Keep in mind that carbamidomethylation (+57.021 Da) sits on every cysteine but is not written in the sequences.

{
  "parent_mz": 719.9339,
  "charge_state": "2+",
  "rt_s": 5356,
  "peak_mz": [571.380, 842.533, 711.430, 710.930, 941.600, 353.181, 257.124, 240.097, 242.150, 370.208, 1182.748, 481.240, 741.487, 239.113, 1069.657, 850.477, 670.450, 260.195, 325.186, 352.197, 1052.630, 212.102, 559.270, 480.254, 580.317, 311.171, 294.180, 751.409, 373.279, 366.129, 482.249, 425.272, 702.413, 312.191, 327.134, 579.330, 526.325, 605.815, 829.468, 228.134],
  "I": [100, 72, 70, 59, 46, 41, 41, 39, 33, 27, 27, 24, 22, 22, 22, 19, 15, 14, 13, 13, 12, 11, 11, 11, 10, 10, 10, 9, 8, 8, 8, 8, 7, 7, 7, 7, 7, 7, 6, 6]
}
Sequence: QQLQVTAVPTLLK [almost certain]
Error: -1.6 ppm
Matched intensity: 89%
Peak labels: 228.13 (internal QV), 239.11 (b2-H2O), 240.10 (b2-NH3), 242.15 (internal QL), 257.12 (b2), 260.20 (y2), 294.18 (internal PTL-H2O), 312.19 (internal PTL), 352.20 (b3-H2O), 353.18 (b3-NH3), 370.21 (b3), 373.28 (y3), 425.27 (internal PTLL), 480.25 (b4-H2O), 481.24 (b4-NH3), 526.33 (y10-H2O(2+)), 571.38 (y5), 579.33 (b5-H2O), 670.45 (y6), 710.93 (prec-H2O(2+)), 711.43 (prec-NH3(2+)), 741.49 (y7), 751.41 (b7-H2O), 842.53 (y8), 850.48 (b8-H2O), 941.60 (y9), 1052.63 (y10-NH3), 1069.66 (y10), 1182.75 (y11)

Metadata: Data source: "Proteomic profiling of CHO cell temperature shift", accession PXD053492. The sample was taken from Cricetulus griseus. Experimental condition: strain: CHO-K1 (monoclonal antibody producing); material: cells; medium: SFM-II; treatment: temperature shift to 31 °C. Enzyme used for proteolysis: trypsin. Spectra from Orbitrap Eclipse, fragmentation method HCD.